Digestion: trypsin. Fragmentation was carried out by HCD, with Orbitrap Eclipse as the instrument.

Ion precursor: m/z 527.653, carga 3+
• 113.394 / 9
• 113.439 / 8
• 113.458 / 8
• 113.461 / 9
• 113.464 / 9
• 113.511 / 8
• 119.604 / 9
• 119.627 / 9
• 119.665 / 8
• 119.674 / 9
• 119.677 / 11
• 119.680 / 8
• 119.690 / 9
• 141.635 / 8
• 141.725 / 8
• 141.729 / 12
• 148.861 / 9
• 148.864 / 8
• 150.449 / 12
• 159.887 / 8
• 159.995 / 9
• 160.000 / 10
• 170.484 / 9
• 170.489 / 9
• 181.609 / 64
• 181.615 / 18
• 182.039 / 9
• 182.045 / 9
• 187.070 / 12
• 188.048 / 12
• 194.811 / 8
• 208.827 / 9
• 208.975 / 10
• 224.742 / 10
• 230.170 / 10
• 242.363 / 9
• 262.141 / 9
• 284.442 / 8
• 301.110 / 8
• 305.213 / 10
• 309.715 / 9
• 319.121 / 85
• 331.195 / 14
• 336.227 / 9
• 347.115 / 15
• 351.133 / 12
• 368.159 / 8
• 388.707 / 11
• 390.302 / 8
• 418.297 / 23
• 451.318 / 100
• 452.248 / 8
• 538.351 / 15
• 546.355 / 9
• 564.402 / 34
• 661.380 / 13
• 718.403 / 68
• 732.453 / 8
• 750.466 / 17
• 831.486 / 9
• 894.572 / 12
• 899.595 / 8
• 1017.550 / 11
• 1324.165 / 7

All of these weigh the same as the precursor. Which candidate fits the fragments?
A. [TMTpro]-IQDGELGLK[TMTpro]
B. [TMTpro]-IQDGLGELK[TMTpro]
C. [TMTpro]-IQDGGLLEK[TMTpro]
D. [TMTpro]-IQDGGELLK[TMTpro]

(B)
Matches among the b and y ions: 7 for A, 9 for B, 5 for C and 7 for D.

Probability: 99%
Annotation:
y1 451.318
b4 718.403
y2 564.402
b1 418.297
y4 750.466
b3 661.380
b7 1017.550
cleaved tag 305.213
b5 831.486
b2 546.355
a1 390.302
int(QDG) 301.110
y4-18 732.453